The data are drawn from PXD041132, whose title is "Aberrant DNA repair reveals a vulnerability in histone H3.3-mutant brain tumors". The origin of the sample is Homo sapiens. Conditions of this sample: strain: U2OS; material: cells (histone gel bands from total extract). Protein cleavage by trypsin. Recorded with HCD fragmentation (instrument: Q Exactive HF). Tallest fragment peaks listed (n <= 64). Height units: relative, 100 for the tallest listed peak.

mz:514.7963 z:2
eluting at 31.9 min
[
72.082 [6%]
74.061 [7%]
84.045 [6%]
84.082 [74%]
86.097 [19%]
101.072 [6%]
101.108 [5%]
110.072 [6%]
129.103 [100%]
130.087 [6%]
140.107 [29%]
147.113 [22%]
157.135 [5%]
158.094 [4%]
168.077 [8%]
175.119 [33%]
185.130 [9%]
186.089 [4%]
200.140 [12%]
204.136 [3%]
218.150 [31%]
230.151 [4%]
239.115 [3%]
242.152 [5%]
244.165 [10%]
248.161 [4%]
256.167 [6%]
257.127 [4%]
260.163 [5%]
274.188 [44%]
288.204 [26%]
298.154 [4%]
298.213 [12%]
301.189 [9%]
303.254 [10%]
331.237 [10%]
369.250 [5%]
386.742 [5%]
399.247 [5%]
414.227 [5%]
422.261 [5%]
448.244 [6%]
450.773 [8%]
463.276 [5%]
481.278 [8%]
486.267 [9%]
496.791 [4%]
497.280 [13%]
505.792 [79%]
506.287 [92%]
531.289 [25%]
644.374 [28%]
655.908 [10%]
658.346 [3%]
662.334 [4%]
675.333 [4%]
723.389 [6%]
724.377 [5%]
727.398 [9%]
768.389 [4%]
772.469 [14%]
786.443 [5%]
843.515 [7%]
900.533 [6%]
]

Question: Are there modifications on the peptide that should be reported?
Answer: No.

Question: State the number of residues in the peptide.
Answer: 9 residues in total.

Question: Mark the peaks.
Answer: 175.119 [y1], 288.204 [y2], 531.289 [y4], 644.374 [y5], 772.469 [y6], 386.742 [y6(2+)], 843.515 [y7], 422.261 [y7(2+)], 900.533 [y8], 450.773 [y8(2+)], 186.089 [b2], 257.127 [b3], 168.077 [b2-H2O], 239.115 [b3-H2O], 481.278 [b5-NH3], 723.389 [b7-H2O], 724.377 [b7-NH3], 101.072 [a1], 158.094 [a2], 505.792 [precursor-H2O(2+)], 506.287 [precursor-NH3(2+)], 200.140 [int. AK], 84.045 [imm. E-H2O], 84.082 [imm. K-NH3], 86.097 [imm. L/I], 101.108 [imm. K]

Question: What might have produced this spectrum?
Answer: QGAKINEIR, probability 99%